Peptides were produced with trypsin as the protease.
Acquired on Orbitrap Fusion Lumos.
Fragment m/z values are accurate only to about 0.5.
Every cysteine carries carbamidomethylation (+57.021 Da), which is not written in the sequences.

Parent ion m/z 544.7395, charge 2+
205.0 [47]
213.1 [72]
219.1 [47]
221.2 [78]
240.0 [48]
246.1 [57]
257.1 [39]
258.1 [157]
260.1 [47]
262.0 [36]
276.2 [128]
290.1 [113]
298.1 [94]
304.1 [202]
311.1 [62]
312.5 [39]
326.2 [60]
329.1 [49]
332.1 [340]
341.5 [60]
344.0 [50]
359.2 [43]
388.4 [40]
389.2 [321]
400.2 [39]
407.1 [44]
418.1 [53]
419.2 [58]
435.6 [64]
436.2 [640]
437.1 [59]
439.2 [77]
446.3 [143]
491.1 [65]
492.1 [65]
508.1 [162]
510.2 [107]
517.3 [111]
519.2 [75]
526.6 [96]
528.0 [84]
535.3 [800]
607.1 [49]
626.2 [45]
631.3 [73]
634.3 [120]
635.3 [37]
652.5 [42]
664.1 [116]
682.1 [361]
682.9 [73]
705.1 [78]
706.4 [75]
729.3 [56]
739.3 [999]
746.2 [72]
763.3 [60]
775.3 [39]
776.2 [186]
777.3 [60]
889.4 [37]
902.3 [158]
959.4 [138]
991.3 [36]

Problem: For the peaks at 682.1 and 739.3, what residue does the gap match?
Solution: Difference 57.2, in line with glycine (G) (residue mass 57.0).

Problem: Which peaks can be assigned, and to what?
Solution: 276.2 -> y2, 436.2 -> y3, 535.3 -> y4, 682.1 -> y5, 739.3 -> y6, 902.3 -> y7, 959.4 -> y8, 407.1 -> b4, 258.1 -> y2-H2O, 418.1 -> y3-H2O, 517.3 -> y4-H2O, 332.1 -> b3-H2O, 389.2 -> b4-H2O, 437.1 -> y3 iso1

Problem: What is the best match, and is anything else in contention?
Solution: EGYGFVCEK (confidence 99%)

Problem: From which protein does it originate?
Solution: Secretory phospholipase A2 receptor (PLA2R1, Q13018), residues 1090 to 1098.